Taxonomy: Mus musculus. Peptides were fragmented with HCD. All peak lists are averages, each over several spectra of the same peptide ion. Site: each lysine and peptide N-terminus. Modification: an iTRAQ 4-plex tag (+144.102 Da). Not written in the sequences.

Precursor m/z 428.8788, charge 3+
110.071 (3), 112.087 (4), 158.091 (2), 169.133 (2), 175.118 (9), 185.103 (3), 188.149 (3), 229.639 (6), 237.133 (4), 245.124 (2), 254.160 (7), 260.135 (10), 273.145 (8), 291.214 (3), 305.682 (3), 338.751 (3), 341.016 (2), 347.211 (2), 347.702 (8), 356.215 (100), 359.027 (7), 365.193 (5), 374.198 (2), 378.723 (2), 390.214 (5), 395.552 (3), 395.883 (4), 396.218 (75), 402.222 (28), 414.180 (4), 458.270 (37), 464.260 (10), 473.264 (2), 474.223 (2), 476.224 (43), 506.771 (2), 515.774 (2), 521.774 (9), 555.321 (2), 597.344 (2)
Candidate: DFS(ph)PRPVSR (very high)
Mods: phosphorylation on S3 | Chemical formula: C50[13C]3H86N16[15N]O18P | Monoisotopic mass: 1283.6145 Da | Bond coverage: 4 of 8 | Residues whose order the peaks leave open: F2-S3, P4-R5, P6-S8
Peak assignments: 112.087 -> Imm-R-NH3, 158.091 -> y1-NH3, 175.118 -> y1, 229.639 -> y4 2+, 245.124 -> y2-NH3, 254.160 -> PR internal, 260.135 -> b1, 347.211 -> y6-H2O 2+, 347.702 -> y6-NH3 2+, 356.215 -> y6 2+, 365.193 -> b5-H3PO4 2+, 396.218 -> precursor-H3PO4 3+, 414.180 -> b5 2+, 458.270 -> y4, 464.260 -> y8-H3PO4 2+, 476.224 -> b3-H3PO4, 506.771 -> b8-H3PO4 2+, 597.344 -> y5-NH3